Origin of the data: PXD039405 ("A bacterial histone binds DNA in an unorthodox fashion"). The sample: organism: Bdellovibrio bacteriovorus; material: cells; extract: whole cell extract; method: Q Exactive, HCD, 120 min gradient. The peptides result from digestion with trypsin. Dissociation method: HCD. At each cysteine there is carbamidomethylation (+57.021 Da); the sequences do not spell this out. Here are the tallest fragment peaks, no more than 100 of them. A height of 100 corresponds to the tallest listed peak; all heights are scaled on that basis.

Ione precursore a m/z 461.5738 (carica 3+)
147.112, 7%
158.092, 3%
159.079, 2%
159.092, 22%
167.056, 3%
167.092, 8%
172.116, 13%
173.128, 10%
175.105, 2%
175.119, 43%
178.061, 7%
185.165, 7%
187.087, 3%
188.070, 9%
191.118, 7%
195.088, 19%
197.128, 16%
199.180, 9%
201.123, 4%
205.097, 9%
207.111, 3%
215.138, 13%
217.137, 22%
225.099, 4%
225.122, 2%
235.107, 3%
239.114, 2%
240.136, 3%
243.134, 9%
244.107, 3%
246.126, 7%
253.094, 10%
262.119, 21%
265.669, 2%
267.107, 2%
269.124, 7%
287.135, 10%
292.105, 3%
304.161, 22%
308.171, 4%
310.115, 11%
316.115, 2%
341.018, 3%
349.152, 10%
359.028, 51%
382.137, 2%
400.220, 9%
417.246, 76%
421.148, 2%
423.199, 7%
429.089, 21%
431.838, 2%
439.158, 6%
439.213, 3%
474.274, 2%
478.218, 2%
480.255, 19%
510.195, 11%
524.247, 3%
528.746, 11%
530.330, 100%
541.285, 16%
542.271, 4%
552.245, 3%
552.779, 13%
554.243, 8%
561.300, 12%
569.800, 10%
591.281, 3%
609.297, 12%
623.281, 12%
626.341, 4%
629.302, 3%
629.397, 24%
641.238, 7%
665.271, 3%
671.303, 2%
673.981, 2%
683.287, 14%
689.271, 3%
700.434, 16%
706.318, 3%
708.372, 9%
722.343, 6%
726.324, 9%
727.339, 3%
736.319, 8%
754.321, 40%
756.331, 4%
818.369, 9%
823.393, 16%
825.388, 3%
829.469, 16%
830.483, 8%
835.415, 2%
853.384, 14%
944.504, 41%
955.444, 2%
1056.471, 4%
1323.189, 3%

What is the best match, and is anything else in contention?
MLGHDEAVLLER
Posterior probability: 0.99

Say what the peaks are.
  158.092 y1-NH3
  167.092 internal GH-CO
  175.119 y1
  195.088 internal GH
  215.138 internal LE-CO
  217.137 a2
  225.099 internal HD-CO
  225.122 internal LE-H2O
  243.134 internal LE
  253.094 internal HD
  265.669 y4²⁺
  287.135 y2-NH3
  304.161 y2
  308.171 internal LGH
  310.115 internal GHD
  316.115 internal DEA
  382.137 internal HDE
  400.220 y3-NH3
  417.246 y3
  423.199 internal LGHD
  439.158 internal GHDE
  439.213 b4
  530.330 y4
  541.285 y9²⁺
  554.243 b5
  569.800 y10²⁺
  626.341 y11²⁺
  629.397 y5
  665.271 b6-H2O
  683.287 b6
  700.434 y6
  726.324 a7
  736.319 b7-H2O
  754.321 b7
  825.388 a8
  829.469 y7
  853.384 b8
  944.504 y8

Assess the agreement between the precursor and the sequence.
The computed m/z is 461.5747; the error is therefore -2.0 ppm.